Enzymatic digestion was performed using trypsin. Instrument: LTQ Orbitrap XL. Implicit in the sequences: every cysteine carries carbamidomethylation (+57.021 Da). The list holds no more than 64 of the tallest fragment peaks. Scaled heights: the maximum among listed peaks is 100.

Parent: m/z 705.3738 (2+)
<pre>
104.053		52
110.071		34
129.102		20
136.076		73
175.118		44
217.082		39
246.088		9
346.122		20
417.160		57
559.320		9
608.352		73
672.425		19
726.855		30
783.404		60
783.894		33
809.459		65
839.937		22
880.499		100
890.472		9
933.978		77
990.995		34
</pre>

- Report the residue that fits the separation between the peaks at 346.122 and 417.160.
  Between the peaks lies a gap of 71.038, matching alanine (A), for which the residue mass is 71.037.

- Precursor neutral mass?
  Mass (neutral) 1408.733 Da, computed as (m/z − 1.00728) × 2.

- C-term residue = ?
  That is arginine (R).

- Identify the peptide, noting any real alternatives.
  1. SEEAIAHLAELAR (very strong)

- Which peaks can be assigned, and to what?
  175.12	y1
559.32	y5
809.46	y7
880.50	y8
217.08	b2
346.12	b3
417.16	b4
110.07	immonium H

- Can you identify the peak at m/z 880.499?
  At m/z 880.499: y8, corresponding to the last 8 residues (AHLAELAR), charge 1+.

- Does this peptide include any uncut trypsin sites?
  It has none.

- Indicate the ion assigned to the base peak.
  At m/z 880.499: y8, corresponding to the last 8 residues (AHLAELAR), charge 1+.

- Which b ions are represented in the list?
  b2, b3 and b4.